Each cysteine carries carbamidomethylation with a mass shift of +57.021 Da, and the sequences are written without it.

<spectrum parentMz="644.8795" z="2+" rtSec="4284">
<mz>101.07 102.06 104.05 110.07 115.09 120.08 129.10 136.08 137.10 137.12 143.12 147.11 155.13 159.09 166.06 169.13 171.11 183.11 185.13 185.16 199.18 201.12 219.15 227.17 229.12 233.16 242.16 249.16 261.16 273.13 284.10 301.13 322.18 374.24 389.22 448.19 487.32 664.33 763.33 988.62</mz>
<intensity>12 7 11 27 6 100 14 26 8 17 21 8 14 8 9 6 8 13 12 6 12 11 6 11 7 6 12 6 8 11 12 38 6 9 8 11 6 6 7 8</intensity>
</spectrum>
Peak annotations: 155.13 y1; 242.16 y2; 389.22 y3; 988.62 y8; 301.13 b2; 448.19 b3; 137.12 y1-H2O; 273.13 a2; 199.18 int LI-CO; 227.17 int LI; 233.16 int FL-CO; 261.16 int FL; 374.24 int FLI; 487.32 int FLIL; 110.07 Imm-H; 120.08 Imm-F; 136.08 Imm-Y
Match: YHFLILLFSK[Label:13C(6)15N(2)], probability 0.99
Elemental formula: C60[13C]6H97N11[15N]2O13
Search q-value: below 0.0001
Taxon: Homo sapiens
Measured neutral mass: 1287.744 Da

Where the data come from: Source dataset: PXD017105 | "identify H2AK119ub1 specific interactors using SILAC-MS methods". Source organism: Homo sapiens. Sample conditions: strain: HEK293T; material: nuclear extract pull-down; extract: mononucleosome pull-down, in-gel digest; bait: H2AK119ub1 mononucleosome and unmodified H2A mononucleosome mixed. The enzyme used for digestion was trypsin. Spectra were recorded on Q Exactive using HCD fragmentation.